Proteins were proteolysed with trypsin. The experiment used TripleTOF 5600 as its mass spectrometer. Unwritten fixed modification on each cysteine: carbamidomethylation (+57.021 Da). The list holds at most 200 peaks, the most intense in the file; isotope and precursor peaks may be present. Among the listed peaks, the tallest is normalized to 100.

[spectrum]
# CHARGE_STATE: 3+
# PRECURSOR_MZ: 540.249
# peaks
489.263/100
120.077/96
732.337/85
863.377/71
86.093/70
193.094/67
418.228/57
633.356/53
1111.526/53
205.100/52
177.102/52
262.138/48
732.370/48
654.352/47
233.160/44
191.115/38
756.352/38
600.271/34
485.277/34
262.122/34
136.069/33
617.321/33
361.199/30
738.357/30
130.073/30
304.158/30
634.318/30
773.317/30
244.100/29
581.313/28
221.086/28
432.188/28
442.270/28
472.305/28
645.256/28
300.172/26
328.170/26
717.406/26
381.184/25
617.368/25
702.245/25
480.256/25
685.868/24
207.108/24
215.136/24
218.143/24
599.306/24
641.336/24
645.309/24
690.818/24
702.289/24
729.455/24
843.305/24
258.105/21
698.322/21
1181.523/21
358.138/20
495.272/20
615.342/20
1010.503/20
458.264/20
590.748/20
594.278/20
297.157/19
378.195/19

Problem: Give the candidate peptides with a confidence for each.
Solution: {"GFGFVTFMDQAGVDK": 0.90}

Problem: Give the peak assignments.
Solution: {"262.138": "y2+ +DK", "418.228": "y4+ +GV", "489.263": "y5+ +A", "617.321": "y6+ +Q", "732.337": "y7+ +D", "863.377": "y8+ +M", "1111.526": "y10+ +TF", "205.100": "b2+ +GF", "262.122": "b3+ +G", "599.306": "y6-H2O+", "738.357": "b7-H2O+", "177.102": "a2+", "120.077": "imm(F)"}

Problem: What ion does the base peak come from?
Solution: At m/z 489.263: y5+, corresponding to the last 5 residues (AGVDK), charge 1+.

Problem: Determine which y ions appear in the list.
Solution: y2, y4, y5, y6, y7, y8 and y10.

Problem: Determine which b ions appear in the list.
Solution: b2 and b3.

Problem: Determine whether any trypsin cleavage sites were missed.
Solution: No, none.